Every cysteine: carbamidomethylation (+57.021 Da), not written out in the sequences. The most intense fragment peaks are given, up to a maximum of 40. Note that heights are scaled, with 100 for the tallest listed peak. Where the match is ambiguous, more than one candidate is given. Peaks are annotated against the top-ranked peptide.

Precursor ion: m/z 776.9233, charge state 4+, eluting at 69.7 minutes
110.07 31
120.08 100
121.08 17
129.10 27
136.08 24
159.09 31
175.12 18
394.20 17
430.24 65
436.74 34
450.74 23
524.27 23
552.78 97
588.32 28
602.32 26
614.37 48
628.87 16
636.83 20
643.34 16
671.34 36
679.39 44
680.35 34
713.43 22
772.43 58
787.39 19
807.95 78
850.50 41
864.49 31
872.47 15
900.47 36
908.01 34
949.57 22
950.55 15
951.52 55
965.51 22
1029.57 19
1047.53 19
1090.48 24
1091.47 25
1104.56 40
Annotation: 175.12 y1+ +R, 430.24 y4+ +PAS, 614.37 y6+ +AI, 713.43 y7+ +V, 850.50 y8+ +H, 949.57 y9+ +V, 628.87 y12++ +GHL, 679.39 y13++ +T, 772.43 y14++ +W, 807.95 y15++ +A, 864.49 y16++ +L, 908.01 y17++ +S, 951.52 y18++ +S, 1029.57 y20++ +GV, 643.34 b5+, 787.39 b7+ +SG, 394.20 b7++, 900.47 b8+ +L, 450.74 b8++, 1047.53 b9+ +F, 524.27 b9++, 1104.56 b10+ +G, 552.78 b10++, 602.32 b11++ +V, 636.83 b12-H2O++, 680.35 b13-H2O++, 110.07 Imm-H, 120.08 Imm-F, 159.09 Imm-W
Possible sequences:
- (fo)-LNHHLSGLFGVSSLAWTGHLVHVAIPASR (highly likely, 90%)
Modifications: formylation on the N-terminus | Calculated mass: 3103.6468 Da | Precursor mass error: +5.6 ppm | Intensity explained: 80% | Measured neutral mass: 3103.664 Da

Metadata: The specimen is from Arabidopsis thaliana. Digested with trypsin. Fragmentation by HCD; spectra measured on Orbitrap Exploris 240.